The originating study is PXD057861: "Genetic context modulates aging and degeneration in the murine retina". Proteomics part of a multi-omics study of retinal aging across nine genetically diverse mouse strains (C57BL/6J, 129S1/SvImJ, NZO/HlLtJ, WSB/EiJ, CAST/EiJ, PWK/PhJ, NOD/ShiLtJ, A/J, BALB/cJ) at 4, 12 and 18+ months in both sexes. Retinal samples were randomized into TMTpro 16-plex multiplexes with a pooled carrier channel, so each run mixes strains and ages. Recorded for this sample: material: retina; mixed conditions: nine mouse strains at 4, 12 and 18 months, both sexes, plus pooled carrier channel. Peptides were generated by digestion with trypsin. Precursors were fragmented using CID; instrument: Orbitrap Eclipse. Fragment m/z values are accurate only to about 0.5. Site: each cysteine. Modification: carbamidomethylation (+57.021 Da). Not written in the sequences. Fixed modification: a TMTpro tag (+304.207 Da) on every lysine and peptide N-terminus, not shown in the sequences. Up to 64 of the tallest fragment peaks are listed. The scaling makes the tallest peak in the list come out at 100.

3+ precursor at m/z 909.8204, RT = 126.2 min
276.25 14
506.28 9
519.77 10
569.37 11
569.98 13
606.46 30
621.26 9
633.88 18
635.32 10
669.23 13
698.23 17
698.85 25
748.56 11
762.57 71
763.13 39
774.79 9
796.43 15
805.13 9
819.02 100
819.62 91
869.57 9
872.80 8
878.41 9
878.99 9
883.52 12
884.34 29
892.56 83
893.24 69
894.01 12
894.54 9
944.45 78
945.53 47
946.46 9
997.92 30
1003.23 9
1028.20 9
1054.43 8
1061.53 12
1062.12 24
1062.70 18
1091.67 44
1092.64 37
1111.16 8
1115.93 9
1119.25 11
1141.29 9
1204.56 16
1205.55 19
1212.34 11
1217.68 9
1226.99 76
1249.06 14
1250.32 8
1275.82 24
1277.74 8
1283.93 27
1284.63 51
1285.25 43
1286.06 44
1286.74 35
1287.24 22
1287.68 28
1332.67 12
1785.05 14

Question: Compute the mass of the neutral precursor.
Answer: Mass (neutral) 2726.439 Da, computed as (m/z − 1.00728) × 3.

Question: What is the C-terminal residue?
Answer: Arginine (R)

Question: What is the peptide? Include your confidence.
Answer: WDKVEEQLFPLIDDDTR
Chance of being right: 0.99
Competing matches: none close

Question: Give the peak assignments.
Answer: 819.02 [b8++] | 892.56 [b9++] | 944.45 [y8] | 1226.99 [b15++] | 762.57 [b7++] | 945.53 [y8 13C] | 1091.67 [y9] | 1092.64 [y9 13C] | 997.92 [b11++] | 606.46 [b2] | 698.85 [b6++] | 633.88 [b5++] | 1204.56 [y10] | 276.25 [y2] | 883.52 [b9-H2O++] | 1332.67 [y11] | 1061.53 [y15++] | 569.37 [b4++] | 1119.25 [y16++] | 519.77 [b3++] | 506.28 [y4] | 621.26 [y5] | 1217.68 [b15-H2O++] | 1054.43 [b12++]